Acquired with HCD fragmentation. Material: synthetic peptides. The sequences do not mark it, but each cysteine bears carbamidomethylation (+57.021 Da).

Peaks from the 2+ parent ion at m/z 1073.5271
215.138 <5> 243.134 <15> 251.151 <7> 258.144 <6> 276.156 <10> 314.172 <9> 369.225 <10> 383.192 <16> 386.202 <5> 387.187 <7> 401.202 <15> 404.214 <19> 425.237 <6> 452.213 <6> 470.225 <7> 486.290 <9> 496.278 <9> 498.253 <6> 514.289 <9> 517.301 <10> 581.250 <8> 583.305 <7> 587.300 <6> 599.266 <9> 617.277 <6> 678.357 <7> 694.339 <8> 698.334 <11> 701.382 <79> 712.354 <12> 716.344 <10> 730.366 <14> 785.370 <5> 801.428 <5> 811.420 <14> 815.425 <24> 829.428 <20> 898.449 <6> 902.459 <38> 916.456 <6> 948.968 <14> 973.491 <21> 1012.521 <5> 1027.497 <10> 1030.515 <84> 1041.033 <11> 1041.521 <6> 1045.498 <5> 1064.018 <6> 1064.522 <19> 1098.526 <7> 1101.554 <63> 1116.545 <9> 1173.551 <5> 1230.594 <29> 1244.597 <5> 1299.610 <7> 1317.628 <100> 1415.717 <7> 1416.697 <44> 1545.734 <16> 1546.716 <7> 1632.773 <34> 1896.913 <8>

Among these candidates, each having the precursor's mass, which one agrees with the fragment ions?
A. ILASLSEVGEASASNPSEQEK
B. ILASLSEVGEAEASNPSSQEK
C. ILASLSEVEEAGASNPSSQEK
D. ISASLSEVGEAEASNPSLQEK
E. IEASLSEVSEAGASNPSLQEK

Which one? E, IEASLSEVSEAGASNPSLQEK.

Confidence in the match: 99%
Interpreted peaks: {"y2": 276.156, "y3": 404.214, "y4": 517.301, "y6": 701.382, "y7": 815.425, "y8": 902.459, "y9": 973.491, "y10": 1030.515, "y11": 1101.554, "y12": 1230.594, "y13": 1317.628, "y14": 1416.697, "y15": 1545.734, "y16": 1632.773, "b2": 243.134, "b3": 314.172, "b4": 401.202, "b5": 514.289, "b7": 730.366, "b8": 829.428, "b9": 916.456, "b10": 1045.498, "b11": 1116.545, "b12": 1173.551, "b13": 1244.597, "y2-18": 258.144, "y3-18": 386.202, "y3-17": 387.187, "y5-17": 587.300, "y13-18": 1299.610, "b4-18": 383.192, "b5-18": 496.278, "b6-18": 583.305, "b7-18": 712.354, "b8-18": 811.420, "b9-18": 898.449, "b10-18": 1027.497, "b11-18": 1098.526, "a2": 215.138, "a5": 486.290, "precursor-18^2+": 1064.522}